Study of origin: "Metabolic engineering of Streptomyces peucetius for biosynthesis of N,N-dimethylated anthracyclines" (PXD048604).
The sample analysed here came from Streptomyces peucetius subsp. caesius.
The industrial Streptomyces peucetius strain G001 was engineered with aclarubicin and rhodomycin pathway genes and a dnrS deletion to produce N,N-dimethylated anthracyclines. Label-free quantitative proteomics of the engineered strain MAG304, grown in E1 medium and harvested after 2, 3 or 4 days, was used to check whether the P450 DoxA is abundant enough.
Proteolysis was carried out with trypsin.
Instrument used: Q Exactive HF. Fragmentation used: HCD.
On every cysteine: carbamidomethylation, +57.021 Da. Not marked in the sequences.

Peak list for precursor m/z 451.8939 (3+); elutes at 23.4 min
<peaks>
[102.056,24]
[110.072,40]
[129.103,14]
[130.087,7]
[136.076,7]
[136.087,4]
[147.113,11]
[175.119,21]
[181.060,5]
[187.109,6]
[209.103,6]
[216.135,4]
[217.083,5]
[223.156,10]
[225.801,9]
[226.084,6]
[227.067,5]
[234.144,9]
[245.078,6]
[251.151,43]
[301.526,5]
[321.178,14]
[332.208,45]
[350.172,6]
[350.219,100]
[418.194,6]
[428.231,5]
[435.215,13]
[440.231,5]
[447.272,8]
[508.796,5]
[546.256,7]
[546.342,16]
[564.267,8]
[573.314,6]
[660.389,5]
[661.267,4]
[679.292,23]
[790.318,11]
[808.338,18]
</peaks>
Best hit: HLVPVEDENSSK
Probability: 0.99
Lower-ranked matches: none found
Elemental formula: C57H92N16O22
Error: +2.0 ppm
Share of listed intensity explained: 81%
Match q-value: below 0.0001
Protein: Dihydrolipoyl dehydrogenase (lpdA, A0ABY6I409)
Protein positions: 206-217
Protein's organism: Streptomyces peucetius
Order taken from the database: H1-L2
Marked peaks:
102.056 → imm(E)
110.072 → imm(H)
129.103 → y1-H2O
130.087 → y1-NH3
147.113 → y1
216.135 → y2-H2O
217.083 → internal ED-CO
223.156 → a2
227.067 → internal ED-H2O
234.144 → y2
245.078 → internal ED
251.151 → b2
321.178 → y3
332.208 → b3-H2O
350.219 → b3
418.194 → y4-NH3
435.215 → y4
447.272 → b4
546.256 → y5-H2O
546.342 → b5
564.267 → y5
679.292 → y6
790.318 → y7-H2O
808.338 → y7